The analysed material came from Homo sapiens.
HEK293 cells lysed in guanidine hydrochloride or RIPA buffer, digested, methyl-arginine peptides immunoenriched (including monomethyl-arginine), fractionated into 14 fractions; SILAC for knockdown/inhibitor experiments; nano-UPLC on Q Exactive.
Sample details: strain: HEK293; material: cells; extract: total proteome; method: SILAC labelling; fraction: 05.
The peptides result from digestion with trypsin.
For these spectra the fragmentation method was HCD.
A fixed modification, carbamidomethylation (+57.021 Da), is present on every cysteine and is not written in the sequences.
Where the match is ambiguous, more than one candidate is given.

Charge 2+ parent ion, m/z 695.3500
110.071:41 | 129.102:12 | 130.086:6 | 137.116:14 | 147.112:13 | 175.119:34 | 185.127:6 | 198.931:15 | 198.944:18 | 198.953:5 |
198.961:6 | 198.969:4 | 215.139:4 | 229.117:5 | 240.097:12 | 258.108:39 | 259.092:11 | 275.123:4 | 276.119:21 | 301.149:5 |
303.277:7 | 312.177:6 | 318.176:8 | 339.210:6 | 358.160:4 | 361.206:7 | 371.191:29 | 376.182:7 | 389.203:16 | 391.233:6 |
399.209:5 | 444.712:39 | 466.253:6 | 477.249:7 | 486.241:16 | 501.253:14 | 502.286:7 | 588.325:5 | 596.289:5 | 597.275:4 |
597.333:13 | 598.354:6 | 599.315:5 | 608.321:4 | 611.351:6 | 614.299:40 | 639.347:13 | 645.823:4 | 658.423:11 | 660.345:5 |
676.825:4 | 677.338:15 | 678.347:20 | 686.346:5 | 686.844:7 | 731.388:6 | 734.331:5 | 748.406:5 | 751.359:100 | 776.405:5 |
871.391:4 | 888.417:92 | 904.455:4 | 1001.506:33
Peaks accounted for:
immonium H	110.071
y1	175.119
internal TL	215.139
b3-H2O	258.108
internal HH	275.123
b3	276.119
y2	312.177
a4	361.206
b4-H2O	371.191
y6++	376.182
b4	389.203
y3	399.209
y7++	444.712
y4	486.241
y8++	501.253
b5	502.286
y5-H2O	596.289
y5-NH3	597.275
y10-H2O++	599.315
y10++	608.321
a6	611.351
y5	614.299
b6	639.347
p-H2O++	686.346
p-NH3++	686.844
y6-NH3	734.331
a7	748.406
y6	751.359
b7	776.405
y7-NH3	871.391
y7	888.417
b8	904.455
y8	1001.506
Possible identities: {"SSTLLHHQSSHR": "99%"}
Precursor mass error: -3.9 ppm; Intensity explained: 70%; Bond coverage: 10 of 11; Residues the ladder does not order: none